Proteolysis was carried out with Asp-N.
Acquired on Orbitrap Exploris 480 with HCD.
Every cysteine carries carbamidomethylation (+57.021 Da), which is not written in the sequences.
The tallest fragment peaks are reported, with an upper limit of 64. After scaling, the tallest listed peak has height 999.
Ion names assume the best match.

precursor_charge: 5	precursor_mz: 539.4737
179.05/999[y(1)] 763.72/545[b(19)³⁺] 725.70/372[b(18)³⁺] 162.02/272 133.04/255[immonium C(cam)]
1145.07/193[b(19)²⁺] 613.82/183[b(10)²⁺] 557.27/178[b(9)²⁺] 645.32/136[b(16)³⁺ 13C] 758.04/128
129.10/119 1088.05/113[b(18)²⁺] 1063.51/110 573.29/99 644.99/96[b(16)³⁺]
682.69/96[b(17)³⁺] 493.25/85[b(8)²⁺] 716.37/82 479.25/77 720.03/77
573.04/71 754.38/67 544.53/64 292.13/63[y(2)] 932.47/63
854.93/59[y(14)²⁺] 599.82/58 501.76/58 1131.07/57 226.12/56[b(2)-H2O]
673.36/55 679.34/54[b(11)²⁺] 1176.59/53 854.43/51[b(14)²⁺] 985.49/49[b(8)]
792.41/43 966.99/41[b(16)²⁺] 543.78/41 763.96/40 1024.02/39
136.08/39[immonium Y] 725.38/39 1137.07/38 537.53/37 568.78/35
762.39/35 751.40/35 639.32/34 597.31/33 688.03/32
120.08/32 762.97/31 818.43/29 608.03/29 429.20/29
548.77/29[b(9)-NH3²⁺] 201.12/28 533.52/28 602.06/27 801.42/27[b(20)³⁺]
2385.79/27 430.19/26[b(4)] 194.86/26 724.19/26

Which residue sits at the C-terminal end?
Cysteine, symbol C.

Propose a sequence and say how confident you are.
  DKADRVYHQLMGHRPQLENLLC, near certain

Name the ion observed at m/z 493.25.
The annotation at m/z 493.25 is b(8)²⁺, which stands for the first 8 residues (DKADRVYH), charge 2+.

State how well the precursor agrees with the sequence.
The calculated value is m/z 539.4738, and the resulting error is -0.2 ppm.

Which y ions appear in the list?
y1, y2 and y14.